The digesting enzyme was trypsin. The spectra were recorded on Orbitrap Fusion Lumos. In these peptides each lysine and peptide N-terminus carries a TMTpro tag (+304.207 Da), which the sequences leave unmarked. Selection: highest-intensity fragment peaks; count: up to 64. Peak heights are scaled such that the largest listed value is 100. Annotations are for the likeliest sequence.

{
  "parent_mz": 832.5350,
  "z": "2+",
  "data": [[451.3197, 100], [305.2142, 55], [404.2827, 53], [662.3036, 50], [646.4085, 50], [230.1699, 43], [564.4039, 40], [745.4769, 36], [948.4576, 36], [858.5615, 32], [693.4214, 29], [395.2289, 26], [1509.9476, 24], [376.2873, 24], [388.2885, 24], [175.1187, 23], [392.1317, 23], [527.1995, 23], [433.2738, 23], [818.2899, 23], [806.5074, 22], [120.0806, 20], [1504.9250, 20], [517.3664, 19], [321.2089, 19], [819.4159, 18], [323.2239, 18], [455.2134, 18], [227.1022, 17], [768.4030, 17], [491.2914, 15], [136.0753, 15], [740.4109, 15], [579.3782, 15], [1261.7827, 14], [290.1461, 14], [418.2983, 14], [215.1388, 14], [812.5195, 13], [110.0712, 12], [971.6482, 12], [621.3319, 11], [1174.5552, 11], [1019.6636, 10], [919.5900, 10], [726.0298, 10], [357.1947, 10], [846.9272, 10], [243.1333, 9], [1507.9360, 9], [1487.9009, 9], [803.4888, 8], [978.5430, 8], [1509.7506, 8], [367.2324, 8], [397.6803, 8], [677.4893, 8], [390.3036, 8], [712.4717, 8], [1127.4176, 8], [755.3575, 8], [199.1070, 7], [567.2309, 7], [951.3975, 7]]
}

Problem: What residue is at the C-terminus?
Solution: The residue is lysine (K).

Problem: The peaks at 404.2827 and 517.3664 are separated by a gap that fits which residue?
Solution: The residue matching the gap of 113.0837 is leucine or isoleucine (L/I), residue mass 113.0841.

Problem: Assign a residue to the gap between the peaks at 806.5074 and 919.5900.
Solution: Difference 113.0826, in line with leucine or isoleucine (L/I) (residue mass 113.0841).

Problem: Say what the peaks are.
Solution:
* 451.3197 = y1
* 579.3782 = y2
* 693.4214 = y3
* 806.5074 = y4
* 919.5900 = y5
* 404.2827 = b1
* 517.3664 = b2
* 646.4085 = b3
* 745.4769 = b4
* 858.5615 = b5
* 971.6482 = b6
* 376.2873 = a1
* 305.2142 = cleaved tag

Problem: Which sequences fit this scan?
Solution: VLEVLLNQK (confident, 99%)

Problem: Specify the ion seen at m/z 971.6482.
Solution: That peak, m/z 971.6482, is b6: the first 6 residues (VLEVLL), charge 1+.

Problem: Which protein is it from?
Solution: Sushi domain-containing protein 2 (Susd2, Q9DBX3), residues 523 to 531.